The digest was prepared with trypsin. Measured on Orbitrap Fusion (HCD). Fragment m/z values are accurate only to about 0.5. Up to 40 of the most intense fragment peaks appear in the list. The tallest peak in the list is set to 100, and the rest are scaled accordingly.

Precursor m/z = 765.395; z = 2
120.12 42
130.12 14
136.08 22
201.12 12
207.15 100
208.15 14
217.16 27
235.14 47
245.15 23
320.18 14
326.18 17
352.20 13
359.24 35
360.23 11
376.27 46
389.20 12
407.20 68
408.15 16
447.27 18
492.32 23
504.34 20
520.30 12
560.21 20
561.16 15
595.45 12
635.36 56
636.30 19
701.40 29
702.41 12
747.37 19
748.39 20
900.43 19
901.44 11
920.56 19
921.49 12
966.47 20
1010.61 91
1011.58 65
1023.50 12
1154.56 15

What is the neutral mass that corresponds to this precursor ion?
1528.775 Da. Working: subtract the proton mass 1.00728 from the m/z, then multiply by 2.

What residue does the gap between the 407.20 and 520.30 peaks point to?
The gap equals 113.10 and corresponds to leucine or isoleucine (L/I), which has a residue mass of 113.08.

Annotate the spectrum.
376.27 (y3) | 701.40 (y6) | 1010.61 (y9) | 235.14 (b2) | 407.20 (b4) | 520.30 (b5) | 966.47 (b9) | 1023.50 (b10) | 1154.56 (b11) | 359.24 (y3-NH3) | 217.16 (b2-H2O) | 389.20 (b4-H2O) | 207.15 (a2) | 492.32 (a5) | 120.12 (imm. F) | 360.23 (y3-NH3 13C) | 408.15 (b4 13C) | 702.41 (y6 13C) | 1011.58 (y9 13C)

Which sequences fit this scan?
SFGDIPLVHGMPFI, probability 99%

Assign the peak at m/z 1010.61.
Ion: y9. m/z: 1010.61. Corresponds to the last 9 residues (PLVHGMPFI), charge 1+.